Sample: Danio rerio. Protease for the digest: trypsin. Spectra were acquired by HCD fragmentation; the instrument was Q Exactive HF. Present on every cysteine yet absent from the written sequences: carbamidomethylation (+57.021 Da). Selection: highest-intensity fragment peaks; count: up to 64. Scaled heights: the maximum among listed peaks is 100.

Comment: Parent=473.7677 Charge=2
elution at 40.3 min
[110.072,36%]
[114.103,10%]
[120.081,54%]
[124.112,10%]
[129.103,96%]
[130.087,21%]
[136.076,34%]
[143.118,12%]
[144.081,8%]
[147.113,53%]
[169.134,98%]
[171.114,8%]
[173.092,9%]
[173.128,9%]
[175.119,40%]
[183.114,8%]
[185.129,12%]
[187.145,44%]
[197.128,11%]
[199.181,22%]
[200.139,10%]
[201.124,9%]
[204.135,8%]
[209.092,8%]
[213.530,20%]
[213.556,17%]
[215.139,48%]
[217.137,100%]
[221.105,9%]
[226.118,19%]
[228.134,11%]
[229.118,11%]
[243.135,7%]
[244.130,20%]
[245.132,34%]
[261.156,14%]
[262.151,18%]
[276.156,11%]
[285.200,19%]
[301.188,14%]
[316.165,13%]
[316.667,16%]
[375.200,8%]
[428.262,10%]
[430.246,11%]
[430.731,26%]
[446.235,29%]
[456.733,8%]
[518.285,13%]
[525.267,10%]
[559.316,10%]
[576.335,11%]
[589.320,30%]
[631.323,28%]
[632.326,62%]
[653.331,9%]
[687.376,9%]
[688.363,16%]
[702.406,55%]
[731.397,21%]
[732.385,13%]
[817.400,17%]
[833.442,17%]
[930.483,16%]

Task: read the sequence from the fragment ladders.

The precursor m/z of 473.7677 at charge 2+ translates to a neutral mass of 945.521 Da.

Start at 19.018 (water plus a proton) and follow the y series from the C-terminus:
y1 147.113: +128.095 = K
y2 276.156: +129.043 = E
y4 518.285: +242.129 = a gap consistent with E + L/I, or K + N
y5 589.320: +71.035 = A
y6 702.406: +113.086 = L/I
y7 833.442: +131.036 = M
Interval from the last y ion to the full peptide (MH+): 113.09 = L/I

These steps get as far as LMLA{242.129}EK, leaving the gaps open. Leu and Ile weigh the same, so both are written L.

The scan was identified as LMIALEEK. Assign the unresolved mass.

242.129 Da is LE, whose residues add up to 242.127.
The peptide's calculated mass is 945.521 Da.

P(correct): 0.99
Peaks accounted for: [(129.103, "y1-H2O"), (130.087, "y1-NH3"), (147.113, "y1"), (217.137, "a2"), (245.132, "b2"), (276.156, "y2"), (518.285, "y4"), (589.320, "y5"), (702.406, "y6"), (833.442, "y7")]